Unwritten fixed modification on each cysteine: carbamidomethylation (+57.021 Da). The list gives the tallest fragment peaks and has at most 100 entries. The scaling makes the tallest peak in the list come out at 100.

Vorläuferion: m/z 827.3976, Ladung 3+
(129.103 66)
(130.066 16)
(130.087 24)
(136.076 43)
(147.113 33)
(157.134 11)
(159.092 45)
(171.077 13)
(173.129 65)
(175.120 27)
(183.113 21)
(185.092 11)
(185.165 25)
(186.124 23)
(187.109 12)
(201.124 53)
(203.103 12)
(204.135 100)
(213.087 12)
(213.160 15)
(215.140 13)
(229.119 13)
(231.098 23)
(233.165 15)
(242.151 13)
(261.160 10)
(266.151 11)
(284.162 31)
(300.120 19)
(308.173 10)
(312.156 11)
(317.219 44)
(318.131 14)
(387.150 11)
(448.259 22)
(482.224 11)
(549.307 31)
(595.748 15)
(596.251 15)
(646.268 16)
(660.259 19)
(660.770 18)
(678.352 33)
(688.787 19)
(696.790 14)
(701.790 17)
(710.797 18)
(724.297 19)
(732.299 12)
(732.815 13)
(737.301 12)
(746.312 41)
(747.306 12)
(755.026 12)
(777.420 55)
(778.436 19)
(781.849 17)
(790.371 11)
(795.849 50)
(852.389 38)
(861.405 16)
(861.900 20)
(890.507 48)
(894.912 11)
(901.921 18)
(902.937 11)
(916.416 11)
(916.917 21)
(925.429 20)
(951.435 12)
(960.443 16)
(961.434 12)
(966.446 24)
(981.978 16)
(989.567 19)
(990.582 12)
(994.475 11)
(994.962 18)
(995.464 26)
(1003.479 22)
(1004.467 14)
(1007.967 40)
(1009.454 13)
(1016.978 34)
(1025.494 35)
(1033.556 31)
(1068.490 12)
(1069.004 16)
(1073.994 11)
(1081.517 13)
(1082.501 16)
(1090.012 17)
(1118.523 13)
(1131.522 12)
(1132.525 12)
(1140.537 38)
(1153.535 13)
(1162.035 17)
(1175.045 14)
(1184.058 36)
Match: ISTESIQTYEETAVIVETMIGK with a calcium ion in place of two protons (+37.947 Da); the site is not settled (prob. 0.90)
Protein: Filensin (BFSP1, Q12934) | Residues: 631-652 | Taxon: Homo sapiens | Measured neutral mass: 2479.171 Da
Fragment matches: 147.113 = y1 +K, 204.135 = y2 +G, 317.219 = y3 +I, 448.259 = y4 +M, 549.307 = y5 +T, 678.352 = y6 +E, 777.420 = y7 +V, 890.507 = y8 +I, 989.567 = y9 +V, 861.405 = y15 2+, 925.429 = y16 2+ +Q, 981.978 = y17 2+ +I, 1025.494 = y18 2+ +S, 1090.012 = y19 2+ +E, 1140.537 = y20 2+ +T, 1184.058 = y21 2+ +S, 201.124 = b2 +IS, 129.103 = y1-H2O, 130.087 = y1-NH3, 186.124 = y2-H2O, 187.109 = y2-NH3, 266.151 = y5-H2O 2+, 916.917 = y16-NH3 2+, 1016.978 = y18-NH3 2+, 1131.522 = y20-H2O 2+, 1175.045 = y21-H2O 2+, 183.113 = b2-H2O, 284.162 = b3-H2O, 173.129 = a2, 185.165 = int VI-CO, 203.103 = int TE-CO, 213.087 = int TE-H2O, 213.160 = int VI, 229.119 = int VE, 231.098 = int TE, 242.151 = int IQ, 300.120 = int STE-H2O, 318.131 = int STE, 136.076 = immonium Y, 861.900 = y15 2+ isotope

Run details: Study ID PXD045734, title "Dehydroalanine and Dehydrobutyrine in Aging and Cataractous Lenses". The origin of the sample is Homo sapiens. Conditions of this sample: material: lens fiber cells; extract: urea-soluble fraction. Digestion of the proteins employed trypsin. Acquisition details: instrument Q Exactive, fragmentation HCD.